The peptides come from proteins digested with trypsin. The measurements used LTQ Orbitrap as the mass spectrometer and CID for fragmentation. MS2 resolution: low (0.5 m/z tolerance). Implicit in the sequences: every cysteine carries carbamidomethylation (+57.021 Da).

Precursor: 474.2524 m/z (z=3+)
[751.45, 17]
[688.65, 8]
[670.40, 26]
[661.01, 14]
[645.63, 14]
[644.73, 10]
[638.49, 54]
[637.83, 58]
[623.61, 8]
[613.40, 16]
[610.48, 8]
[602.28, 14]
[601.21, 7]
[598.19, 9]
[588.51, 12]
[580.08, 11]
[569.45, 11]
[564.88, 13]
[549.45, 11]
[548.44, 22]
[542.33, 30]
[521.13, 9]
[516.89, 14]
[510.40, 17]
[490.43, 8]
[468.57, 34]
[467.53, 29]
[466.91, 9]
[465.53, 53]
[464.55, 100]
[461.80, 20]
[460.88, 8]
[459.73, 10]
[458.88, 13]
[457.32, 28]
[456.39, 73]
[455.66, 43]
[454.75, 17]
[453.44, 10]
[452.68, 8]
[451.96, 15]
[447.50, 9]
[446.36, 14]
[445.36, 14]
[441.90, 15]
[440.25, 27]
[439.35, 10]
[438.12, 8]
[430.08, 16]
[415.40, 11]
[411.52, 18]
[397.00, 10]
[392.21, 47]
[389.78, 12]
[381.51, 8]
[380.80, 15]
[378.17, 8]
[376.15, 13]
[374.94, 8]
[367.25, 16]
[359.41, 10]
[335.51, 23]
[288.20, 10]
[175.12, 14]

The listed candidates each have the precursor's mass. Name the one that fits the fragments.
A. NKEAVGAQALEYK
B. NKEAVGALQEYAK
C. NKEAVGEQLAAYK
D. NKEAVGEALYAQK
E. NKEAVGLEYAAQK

B, peptide NKEAVGALQEYAK.

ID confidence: near certain, 99%
Identified fragments:
456.39: b9++
637.83: b12++
638.49: y5+
392.21: b8++
468.57: precursor-H2O+++
542.33: b5+
440.25: y8++
670.40: b7+
510.40: y4+
751.45: y6+
602.28: b11++
376.15: y6++
521.13: b10++